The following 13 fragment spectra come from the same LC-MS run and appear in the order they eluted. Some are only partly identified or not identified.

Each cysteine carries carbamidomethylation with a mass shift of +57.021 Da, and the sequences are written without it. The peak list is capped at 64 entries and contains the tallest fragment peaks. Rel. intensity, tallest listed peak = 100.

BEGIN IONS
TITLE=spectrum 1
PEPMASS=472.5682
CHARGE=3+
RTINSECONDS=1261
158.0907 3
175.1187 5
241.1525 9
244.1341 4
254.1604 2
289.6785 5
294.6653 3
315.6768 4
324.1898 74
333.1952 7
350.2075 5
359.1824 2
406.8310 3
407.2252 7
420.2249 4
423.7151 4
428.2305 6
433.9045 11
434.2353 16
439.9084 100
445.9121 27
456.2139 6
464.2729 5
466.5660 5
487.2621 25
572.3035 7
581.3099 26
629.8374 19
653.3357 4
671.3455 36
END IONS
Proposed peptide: RPARPS(ph)PSPTGGR (confidence 0.98)
Precursor error: -0.2 ppm
Bonds covered: 6 of 12
From protein: Centrosomal protein CCDC61 (CCDC61, Q9Y6R9)
Residues the ladder does not order: R1-P2, A3-R4, P7-S8, P9-G12
What each peak is:
precursor-H3PO4+++ 439.91
b6-H3PO4++ 324.19
y7 671.35
y12-H3PO4++ 581.31
y5 487.26
b4++ 241.15
b12-H3PO4++ 572.30
b8-H2O++ 456.21
b4-NH3 464.27
precursor-H2O+++ 466.57
b5++ 289.68
y1 175.12
y7-H2O 653.34
y5++ 244.13
y1-NH3 158.09
b2 254.16

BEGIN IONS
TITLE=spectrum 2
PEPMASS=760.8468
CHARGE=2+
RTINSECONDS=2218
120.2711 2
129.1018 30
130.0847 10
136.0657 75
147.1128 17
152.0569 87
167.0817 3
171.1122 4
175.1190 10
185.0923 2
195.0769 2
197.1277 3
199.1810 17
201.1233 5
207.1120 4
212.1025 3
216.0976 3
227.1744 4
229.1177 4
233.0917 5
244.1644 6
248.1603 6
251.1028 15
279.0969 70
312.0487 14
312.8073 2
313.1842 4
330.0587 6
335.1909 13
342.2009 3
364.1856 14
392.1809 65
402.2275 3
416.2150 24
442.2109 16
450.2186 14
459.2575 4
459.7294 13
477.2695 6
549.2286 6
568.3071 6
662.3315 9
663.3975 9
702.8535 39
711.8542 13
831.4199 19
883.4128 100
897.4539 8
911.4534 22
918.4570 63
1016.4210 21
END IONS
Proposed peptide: YDIISS(ph)PSKDSTK (confidence 0.85); YDIISSPS(ph)KDSTK (confidence 0.10)
Precursor error: -1.1 ppm
Bonds covered: 7 of 12
From protein: Nipped-B-like protein (NIPBL, Q6KC79)
Residues the ladder does not order: Y1-D2, S5-K9
What each peak is (best match):
b2 279.10
b3 392.18
y9-H3PO4 918.46
y1-H2O 129.10
y8-H3PO4++ 416.22
y9 1016.42
y8-H3PO4 831.42
y1 147.11
internal II-CO 199.18
a2 251.10
y4 450.22
a3 364.19
y9-H3PO4++ 459.73
y3 335.19
precursor-H3PO4++ 711.85
y1-NH3 130.08
y2 248.16
internal IS 201.12
internal PSK 313.18
internal II 227.17
internal DI 229.12
internal PS-H2O 167.08
internal DII 342.20
internal PS 185.09

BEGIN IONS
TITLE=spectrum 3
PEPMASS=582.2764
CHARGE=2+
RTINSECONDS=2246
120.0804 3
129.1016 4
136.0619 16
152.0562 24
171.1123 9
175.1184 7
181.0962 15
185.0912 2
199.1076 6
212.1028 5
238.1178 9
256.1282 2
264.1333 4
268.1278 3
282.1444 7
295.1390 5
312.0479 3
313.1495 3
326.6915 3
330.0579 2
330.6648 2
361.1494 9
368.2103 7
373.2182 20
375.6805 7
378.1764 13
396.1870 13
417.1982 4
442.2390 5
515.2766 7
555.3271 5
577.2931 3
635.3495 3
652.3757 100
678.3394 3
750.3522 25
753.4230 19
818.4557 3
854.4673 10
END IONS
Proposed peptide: GGPTTPLS(ph)PTR (confidence 0.99)
Precursor error: -0.1 ppm
Bonds covered: 5 of 10
From protein: Lamin-B1 (LMNB1, P20700)
Residues the ladder does not order: G1-P3, P6-S8, P9-T10
What each peak is:
y6-H3PO4 652.38
y6 750.35
y3 373.22
y7-H3PO4 753.42
internal PT-H2O 181.10
b5-H2O 396.19
y8-H3PO4 854.47
internal GPT-H2O 238.12
internal PT-CO 171.11
y6++ 375.68
y1 175.12
internal PT 199.11
b4-H2O 295.14
y4-H3PO4 442.24
b3 212.10
y5-H3PO4 555.33
y7-H2O++ 417.20
b4 313.15
y6-H3PO4++ 326.69
internal GPT 256.13

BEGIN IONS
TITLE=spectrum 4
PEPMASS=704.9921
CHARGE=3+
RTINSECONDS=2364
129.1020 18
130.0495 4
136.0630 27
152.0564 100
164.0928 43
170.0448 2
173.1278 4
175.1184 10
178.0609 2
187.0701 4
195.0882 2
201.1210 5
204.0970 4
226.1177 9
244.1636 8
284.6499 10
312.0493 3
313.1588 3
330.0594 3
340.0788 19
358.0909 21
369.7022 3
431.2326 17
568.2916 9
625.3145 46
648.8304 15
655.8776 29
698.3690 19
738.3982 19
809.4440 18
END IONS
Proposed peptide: LSLEGHGNTS(ph)PMALGHGQAR (confidence 0.75); LSLEGHGNT(ph)SPMALGHGQAR (confidence 0.15)
From protein: Microtubule organization protein AKNA (AKNA, Q7Z591)
What each peak is (best match):
y6 625.31
y7 738.40
y4 431.23
y1 175.12
y5++ 284.65
y5 568.29
b2 201.12
a2 173.13
y6++ 313.16
y7++ 369.70

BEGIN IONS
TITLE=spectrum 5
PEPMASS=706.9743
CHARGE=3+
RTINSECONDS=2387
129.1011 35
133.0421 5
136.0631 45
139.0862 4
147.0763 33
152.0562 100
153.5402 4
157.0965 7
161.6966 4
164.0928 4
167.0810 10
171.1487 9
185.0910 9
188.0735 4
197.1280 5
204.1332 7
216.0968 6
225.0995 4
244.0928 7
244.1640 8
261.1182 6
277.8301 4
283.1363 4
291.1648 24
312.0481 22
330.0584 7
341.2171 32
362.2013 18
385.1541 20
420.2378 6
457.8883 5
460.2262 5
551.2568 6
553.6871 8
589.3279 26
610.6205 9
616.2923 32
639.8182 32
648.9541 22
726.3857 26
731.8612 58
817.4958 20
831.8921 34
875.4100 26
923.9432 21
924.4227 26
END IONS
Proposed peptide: SSPSMS(ph)PSHGMNIHNLASGK (confidence 0.95)
Precursor error: -0.6 ppm
Bonds covered: 9 of 19
From protein: Ran-binding protein 9 (RANBP9, Q96S59)
Residues the ladder does not order: P3-S6, P7-S8, H9-N12, N15-L16, G19-K20
What each peak is:
y14++ 731.86
y1-H2O 129.10
y16-H3PO4++ 831.89
a2 147.08
y12++ 639.82
y6 589.33
y7 726.39
y17-H3PO4++ 875.41
y3 291.16
y18+++ 648.95
y4 362.20
y2 204.13
y8++ 420.24
internal ASG 216.10

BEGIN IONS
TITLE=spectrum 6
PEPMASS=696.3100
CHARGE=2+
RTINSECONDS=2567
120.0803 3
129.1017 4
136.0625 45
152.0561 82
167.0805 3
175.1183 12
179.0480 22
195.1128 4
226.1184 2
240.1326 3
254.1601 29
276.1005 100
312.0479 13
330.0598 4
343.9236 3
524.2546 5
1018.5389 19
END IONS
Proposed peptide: RPGGSS(ph)PLNAVPC (confidence 0.60); RPGGS(ph)SPLNAVPC (confidence 0.15)
What each peak is (best match):
y2 276.10
b2 254.16
y1 179.05
b11-H3PO4 1018.54
b6-H3PO4 524.25

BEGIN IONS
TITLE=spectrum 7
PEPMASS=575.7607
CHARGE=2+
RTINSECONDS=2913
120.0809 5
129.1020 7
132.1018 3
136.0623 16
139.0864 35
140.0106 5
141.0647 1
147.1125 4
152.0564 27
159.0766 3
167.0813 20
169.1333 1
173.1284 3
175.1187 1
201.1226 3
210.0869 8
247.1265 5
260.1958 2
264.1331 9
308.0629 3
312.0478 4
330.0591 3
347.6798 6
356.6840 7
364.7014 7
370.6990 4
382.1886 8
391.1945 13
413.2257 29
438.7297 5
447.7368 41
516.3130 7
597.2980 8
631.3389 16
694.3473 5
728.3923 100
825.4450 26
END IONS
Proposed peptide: ASS(ph)PPDRIDI (confidence 0.98)
Precursor error: +0.1 ppm
Bonds covered: 7 of 9
From protein: Arginine and glutamate-rich protein 1 (ARGLU1, Q9NWB6)
Residues the ladder does not order: A1-S2, R7-I8
What each peak is:
y6 728.39
y8-H3PO4++ 447.74
y7++ 413.23
y7 825.45
y5 631.34
internal PDRID 597.30
y6++ 364.70
y4 516.31
y2 247.13
internal PPDRID 694.35
y1 132.10
b3-H2O 308.06
b2 159.08
b2-H2O 141.06

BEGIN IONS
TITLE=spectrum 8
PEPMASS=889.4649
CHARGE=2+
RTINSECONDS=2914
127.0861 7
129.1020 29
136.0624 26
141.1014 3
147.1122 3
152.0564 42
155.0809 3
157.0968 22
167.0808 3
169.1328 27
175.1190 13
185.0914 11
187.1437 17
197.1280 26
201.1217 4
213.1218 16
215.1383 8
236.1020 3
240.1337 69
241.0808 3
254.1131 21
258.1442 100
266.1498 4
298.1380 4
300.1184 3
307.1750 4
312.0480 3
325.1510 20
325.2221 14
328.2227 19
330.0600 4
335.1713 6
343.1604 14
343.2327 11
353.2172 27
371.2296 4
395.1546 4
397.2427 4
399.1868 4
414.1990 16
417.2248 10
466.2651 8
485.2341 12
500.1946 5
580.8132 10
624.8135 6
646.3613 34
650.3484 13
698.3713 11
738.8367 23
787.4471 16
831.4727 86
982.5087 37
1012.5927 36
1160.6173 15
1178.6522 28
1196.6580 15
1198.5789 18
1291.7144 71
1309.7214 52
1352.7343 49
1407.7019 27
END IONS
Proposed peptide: GVTIPYRPKPSSS(ph)PVI (confidence 0.85); GVTIPYRPKPSS(ph)SPVI (confidence 0.10)
Precursor error: -1.3 ppm
Bonds covered: 6 of 15
From protein: Poly(rC)-binding protein 2 (PCBP2, Q15366)
Residues the ladder does not order: G1-V2, P5-R7, P8-K9, P10-S13, P14-I16
What each peak is (best match):
b3 258.14
b3-H2O 240.13
y12-H3PO4 1309.72
b13-H3PO4 1352.73
b9 1012.59
a2 129.10
y12 1407.70
internal PV-CO 169.13
b4-H2O 353.22
internal PV 197.13
b2 157.10
y3 328.22
internal TI-CO 187.14
b7 787.45
a4 343.23
internal PS 185.09
internal PYR 417.22
internal TI 215.14
internal VT 201.12
b4 371.23
y4-H3PO4 397.24
internal PS-H2O 167.08

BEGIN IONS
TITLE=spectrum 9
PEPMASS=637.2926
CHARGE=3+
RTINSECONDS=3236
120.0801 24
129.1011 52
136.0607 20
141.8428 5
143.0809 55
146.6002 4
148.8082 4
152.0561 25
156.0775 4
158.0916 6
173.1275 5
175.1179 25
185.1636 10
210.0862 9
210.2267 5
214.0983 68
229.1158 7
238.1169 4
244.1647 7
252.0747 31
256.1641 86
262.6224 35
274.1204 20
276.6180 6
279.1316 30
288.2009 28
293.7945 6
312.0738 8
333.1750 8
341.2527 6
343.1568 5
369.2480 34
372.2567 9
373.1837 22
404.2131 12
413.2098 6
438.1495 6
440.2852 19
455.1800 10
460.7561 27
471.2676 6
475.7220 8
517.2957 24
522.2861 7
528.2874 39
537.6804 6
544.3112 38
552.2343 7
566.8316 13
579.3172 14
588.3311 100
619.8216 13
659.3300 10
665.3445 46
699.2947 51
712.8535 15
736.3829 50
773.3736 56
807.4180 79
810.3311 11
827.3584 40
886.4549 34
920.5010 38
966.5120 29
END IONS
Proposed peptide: no reliable match

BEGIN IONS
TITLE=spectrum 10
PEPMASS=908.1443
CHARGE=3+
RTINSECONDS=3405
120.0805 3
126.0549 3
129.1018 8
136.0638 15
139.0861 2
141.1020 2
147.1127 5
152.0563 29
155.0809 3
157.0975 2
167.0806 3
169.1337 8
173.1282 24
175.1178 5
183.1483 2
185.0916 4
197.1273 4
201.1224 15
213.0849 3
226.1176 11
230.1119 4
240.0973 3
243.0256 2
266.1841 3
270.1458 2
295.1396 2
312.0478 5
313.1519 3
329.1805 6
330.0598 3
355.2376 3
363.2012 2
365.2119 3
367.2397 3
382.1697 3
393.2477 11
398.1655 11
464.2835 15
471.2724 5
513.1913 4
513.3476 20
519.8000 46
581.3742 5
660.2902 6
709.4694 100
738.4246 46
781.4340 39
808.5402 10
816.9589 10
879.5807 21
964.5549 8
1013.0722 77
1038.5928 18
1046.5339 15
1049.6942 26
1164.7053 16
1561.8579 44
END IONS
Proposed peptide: SLQT(ph)TSPPVVAPGNEN(deam)GLAVPVPLRK (confidence 0.90)
Precursor error: +0.3 ppm
Bonds covered: 12 of 25
From protein: Serine/threonine-protein kinase 10 (STK10, O94804)
Residues the ladder does not order: S1-L2, T4-S6, P8-V10, P12-E15, N16-L18, P21-V22, P23-R25
What each peak is:
y6 709.47
y20++ 1013.07
y15 1561.86
y15++ 781.43
a2 173.13
y8 879.58
y4 513.35
y11 1164.71
b2 201.12
internal PPVVA 464.28
internal APG 226.12
internal PGNE 398.17
internal PPVV 393.25
y16++ 816.96
y7 808.54
internal PV-CO 169.13
y1-H2O 129.10
y19++ 964.55
b3 329.18
y1 147.11
internal PGNEN(deam) 513.19
internal PV 197.13
internal SP 185.09
internal SP-H2O 167.08
y6++ 355.24
internal PG 155.08
internal SP-CO 157.10

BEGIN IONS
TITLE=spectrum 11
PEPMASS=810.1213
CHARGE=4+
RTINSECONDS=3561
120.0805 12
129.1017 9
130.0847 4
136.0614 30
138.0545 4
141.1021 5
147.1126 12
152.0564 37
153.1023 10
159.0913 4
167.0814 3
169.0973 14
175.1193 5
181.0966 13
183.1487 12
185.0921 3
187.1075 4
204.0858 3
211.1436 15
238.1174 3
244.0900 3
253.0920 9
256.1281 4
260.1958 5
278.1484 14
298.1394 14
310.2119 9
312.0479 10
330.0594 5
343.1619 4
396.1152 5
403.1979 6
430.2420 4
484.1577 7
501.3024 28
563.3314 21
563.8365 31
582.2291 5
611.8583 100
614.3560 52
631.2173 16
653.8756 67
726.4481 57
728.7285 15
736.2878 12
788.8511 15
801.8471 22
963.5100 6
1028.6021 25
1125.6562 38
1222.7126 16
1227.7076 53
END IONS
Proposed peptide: HDS(ph)S(ph)GSGHSAFEPLVAN(deam)GVPASFVPKPGSLK (confidence 0.85)
Precursor error: -0.6 ppm
Bonds covered: 7 of 30
From protein: Nuclear envelope pore membrane protein POM 121 (POM121, Q96HA1)
Residues the ladder does not order: H1-D2, S3-P13, L14-V19, P20-V24, P25-K26, P27-S29
What each peak is:
y7 726.45
y12 1227.71
y12++ 614.36
y5 501.30
b12-H3PO4++ 631.22
b13++ 728.73
Imm-F 120.08
b14-H3PO4++ 736.29
y1 147.11
internal PLV 310.21
b2 253.09
y1-H2O 129.10
internal PASF 403.20
y2 260.20
internal PAS 256.13
internal VAN(deam)G 343.16
y1-NH3 130.08
internal PAS-H2O 238.12
internal AN(deam)G 244.09

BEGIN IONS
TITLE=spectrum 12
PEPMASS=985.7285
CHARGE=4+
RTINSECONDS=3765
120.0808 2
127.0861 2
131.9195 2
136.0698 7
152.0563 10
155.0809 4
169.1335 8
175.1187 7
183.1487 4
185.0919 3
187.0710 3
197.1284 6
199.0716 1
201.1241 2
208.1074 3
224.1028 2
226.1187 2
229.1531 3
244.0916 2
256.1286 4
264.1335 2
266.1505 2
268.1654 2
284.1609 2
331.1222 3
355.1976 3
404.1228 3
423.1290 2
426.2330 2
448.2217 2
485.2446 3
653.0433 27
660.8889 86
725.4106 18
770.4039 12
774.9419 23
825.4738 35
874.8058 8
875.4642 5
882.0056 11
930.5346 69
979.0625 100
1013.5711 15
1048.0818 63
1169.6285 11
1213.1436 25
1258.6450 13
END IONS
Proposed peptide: GPLSQNGSFGPSPVSGGECS(ph)PPLTVEPPVRPLSATLNR with an M+1 precursor (confidence 0.65); GPLSQN(deam)GS(ph)FGPSPVSGGECSPPLTVEPPVRPLSATLNR (confidence 0.20)
From protein: Transport and Golgi organization protein 1 homolog (MIA3, Q5JRA6)
What each peak is (best match):
y18++ 979.06
y12++ 660.89
y17++ 930.53
y15++ 825.47
y18+++ 653.04
y14++ 774.94
y13++ 725.41
y19-H3PO4++ 1013.57
y24-H3PO4++ 1258.65
y16++ 882.01
internal PV-CO 169.13
y1 175.12
internal PV 197.13
b2 155.08
internal PS 185.09
b4 355.20
internal GE 187.07
internal GGEC 404.12
internal SGGE 331.12
b3 268.17
Imm-F 120.08
internal LS 201.12
internal PLSQ 426.23
internal GGE 244.09
a2 127.09
internal SPV 284.16
internal SPV-H2O 266.15

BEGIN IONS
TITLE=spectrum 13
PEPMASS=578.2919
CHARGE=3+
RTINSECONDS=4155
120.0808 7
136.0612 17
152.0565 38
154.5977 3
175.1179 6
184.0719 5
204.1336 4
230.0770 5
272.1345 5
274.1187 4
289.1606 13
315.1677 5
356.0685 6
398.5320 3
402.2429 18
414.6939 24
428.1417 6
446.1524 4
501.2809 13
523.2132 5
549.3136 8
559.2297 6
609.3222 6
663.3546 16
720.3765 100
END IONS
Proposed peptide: N(deam)NSELLNNLGNFINR (confidence 0.65); NN(deam)SELLNNLGNFINR (confidence 0.30)
From protein: Methionine--tRNA ligase, cytoplasmic (MARS1, P56192)
What each peak is (best match):
y6 720.38
y3 402.24
y5 663.35
y2 289.16
y4 549.31
Imm-F 120.08
b5 559.23
b4-H2O 428.14
y1 175.12
y2-NH3 272.13
b2 230.08
b4 446.15

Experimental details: Species sampled: Homo sapiens. Recorded for this sample: material: cancer cell line. Proteolytic enzyme: trypsin. Analysis was carried out on Q Exactive Plus.